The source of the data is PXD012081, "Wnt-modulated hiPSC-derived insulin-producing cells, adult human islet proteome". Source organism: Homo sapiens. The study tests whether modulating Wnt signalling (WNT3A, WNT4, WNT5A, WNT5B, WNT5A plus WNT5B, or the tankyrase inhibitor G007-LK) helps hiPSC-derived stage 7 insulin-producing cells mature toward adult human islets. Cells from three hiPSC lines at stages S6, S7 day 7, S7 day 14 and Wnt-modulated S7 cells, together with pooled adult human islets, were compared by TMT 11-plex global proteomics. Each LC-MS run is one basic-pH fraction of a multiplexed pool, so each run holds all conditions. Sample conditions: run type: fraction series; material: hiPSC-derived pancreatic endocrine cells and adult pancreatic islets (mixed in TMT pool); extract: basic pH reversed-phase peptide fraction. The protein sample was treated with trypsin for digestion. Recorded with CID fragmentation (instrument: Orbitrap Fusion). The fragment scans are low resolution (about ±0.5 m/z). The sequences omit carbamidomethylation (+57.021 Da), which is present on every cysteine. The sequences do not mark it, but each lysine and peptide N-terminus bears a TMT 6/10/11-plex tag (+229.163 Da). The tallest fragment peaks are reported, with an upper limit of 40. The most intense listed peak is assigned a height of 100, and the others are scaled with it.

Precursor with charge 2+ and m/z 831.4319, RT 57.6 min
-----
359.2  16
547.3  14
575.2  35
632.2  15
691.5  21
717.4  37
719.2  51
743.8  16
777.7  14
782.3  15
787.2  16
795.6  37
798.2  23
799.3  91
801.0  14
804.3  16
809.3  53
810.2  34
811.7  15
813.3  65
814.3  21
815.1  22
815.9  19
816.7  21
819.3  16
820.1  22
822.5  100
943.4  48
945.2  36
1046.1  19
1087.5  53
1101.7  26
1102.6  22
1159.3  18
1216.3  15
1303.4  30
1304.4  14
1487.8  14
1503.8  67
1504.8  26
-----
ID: ESEGSPETLTNLR
Confidence in the match: 99%
Runners-up: -
Mods: only the fixed ones; Formula: C66[13C]4H117N18[15N]O27; Theoretical neutral mass: 1660.8471 Da; Cleavages seen: 9 of 12; Stretches of unproven order: P6-E7, T10-L12
Interpreted peaks:
- b(1), 359.2
- a(3), 547.3
- b(3), 575.2
- b(4), 632.2
- y(6), 717.4
- b(5), 719.2
- b(6)-H2O, 798.2
- precursor-H2O²⁺, 822.5
- y(8), 943.4
- b(7), 945.2
- b(8), 1046.1
- y(10), 1087.5
- b(9), 1159.3
- y(11), 1216.3
- y(12), 1303.4
- y(12) M+1, 1304.4
- b(12), 1487.8